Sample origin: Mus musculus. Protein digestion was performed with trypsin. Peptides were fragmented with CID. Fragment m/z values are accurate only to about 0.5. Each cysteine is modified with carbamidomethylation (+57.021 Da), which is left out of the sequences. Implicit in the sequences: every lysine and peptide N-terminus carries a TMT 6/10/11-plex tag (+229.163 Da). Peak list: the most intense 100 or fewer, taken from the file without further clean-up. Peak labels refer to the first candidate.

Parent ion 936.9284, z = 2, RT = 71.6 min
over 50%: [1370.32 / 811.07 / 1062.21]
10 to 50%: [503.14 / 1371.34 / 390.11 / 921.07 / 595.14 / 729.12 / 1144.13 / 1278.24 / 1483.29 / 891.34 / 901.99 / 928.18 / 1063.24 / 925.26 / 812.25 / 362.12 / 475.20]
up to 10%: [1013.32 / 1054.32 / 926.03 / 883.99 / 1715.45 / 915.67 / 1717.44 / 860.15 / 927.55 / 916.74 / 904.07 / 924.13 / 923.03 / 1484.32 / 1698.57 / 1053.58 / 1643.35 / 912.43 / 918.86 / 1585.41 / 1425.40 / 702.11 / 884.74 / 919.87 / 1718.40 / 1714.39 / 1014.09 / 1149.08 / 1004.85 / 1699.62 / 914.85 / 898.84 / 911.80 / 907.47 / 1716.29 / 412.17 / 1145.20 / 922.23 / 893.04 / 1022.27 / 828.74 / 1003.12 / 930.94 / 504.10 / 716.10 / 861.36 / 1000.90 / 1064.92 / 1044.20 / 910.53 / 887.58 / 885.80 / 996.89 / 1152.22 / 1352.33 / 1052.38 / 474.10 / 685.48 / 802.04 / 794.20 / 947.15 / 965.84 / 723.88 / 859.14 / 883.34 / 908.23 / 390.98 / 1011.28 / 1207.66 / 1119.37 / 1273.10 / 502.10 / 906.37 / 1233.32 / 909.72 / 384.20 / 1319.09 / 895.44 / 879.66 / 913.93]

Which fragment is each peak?
mz,ion
595.14,y(4)
811.07,y(6)
1013.32,y(8)
1144.13,y(9)
1370.32,y(11)
1483.29,y(12)
390.11,b(1)
503.14,b(2)
729.12,b(4)
860.15,b(5)
947.15,b(6)
1062.21,b(7)
1278.24,b(9)
1425.40,b(10)
1585.41,b(11)
1698.57,b(12)
794.20,y(6)-NH3
1352.33,y(11)-H2O
1044.20,b(7)-H2O
362.12,a(1)
475.20,a(2)
390.98,b(1) 13C
504.10,b(2) 13C
812.25,y(6) 13C
1063.24,b(7) 13C
1145.20,y(9) 13C
1371.34,y(11) 13C
1484.32,y(12) 13C
1699.62,b(12) 13C

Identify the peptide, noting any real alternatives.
{"CIPEMSDSEFCIR": "almost certain"}

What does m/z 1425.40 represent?
At m/z 1425.40: b(10), corresponding to the first 10 residues (CIPEMSDSEF), charge 1+.